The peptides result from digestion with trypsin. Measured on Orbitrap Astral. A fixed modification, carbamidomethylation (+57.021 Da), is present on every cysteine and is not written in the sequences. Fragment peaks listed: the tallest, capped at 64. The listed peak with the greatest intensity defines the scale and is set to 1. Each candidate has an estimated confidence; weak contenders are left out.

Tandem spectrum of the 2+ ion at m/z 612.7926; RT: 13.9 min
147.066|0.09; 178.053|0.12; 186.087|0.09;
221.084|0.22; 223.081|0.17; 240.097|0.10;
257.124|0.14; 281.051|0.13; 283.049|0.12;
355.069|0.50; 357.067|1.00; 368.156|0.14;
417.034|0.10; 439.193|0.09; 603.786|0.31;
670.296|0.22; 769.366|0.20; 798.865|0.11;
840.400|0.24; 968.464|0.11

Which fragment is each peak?
670.296 = y5+ | 769.366 = y6+ +V | 840.400 = y7+ +A | 968.464 = y8+ +Q | 186.087 = b2+ +QG | 257.124 = b3+ +A | 240.097 = b3-NH3+ | 368.156 = b4-NH3+ | 439.193 = b5-NH3+ | 603.786 = precursor-H2O++

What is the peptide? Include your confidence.
QGAQAVTCAYR, probability 0.99

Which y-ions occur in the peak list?
y5, y6, y7 and y8.

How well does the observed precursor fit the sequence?
The calculated value is m/z 612.7931, and the resulting error is -0.9 ppm.